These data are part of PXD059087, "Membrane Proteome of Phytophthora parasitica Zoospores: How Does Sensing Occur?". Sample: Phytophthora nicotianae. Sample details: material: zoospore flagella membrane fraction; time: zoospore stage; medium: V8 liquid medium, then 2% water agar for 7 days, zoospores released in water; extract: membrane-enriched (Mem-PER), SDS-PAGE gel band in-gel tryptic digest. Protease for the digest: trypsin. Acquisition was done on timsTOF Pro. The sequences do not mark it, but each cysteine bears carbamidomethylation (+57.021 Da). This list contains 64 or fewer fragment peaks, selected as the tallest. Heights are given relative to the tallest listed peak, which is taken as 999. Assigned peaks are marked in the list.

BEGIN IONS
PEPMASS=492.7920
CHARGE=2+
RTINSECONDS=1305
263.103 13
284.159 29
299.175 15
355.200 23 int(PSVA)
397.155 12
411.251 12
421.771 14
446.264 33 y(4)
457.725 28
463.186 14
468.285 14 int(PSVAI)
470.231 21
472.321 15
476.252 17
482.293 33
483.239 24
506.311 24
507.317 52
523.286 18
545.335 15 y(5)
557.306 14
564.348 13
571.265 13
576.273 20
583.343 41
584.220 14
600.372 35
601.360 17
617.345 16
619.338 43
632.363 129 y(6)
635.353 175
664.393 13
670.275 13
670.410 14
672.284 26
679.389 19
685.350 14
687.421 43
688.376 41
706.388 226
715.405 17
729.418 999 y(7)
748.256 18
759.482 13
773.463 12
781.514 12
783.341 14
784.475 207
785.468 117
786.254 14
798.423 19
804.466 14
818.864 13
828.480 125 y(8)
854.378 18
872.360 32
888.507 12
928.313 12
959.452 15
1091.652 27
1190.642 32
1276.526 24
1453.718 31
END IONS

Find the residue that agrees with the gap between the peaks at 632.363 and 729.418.
Taking the difference yields 97.055, in agreement with proline (P), residue mass 97.053.

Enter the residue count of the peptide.
Number of residues: 10.

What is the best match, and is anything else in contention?
GVVPSVAIDK, probability 0.99

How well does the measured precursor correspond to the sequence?
Taking 492.7898 as the calculated m/z, the error equals +4.4 ppm.

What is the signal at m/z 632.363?
m/z 632.363 is labelled y(6), which refers to the last 6 residues (SVAIDK), charge 1+.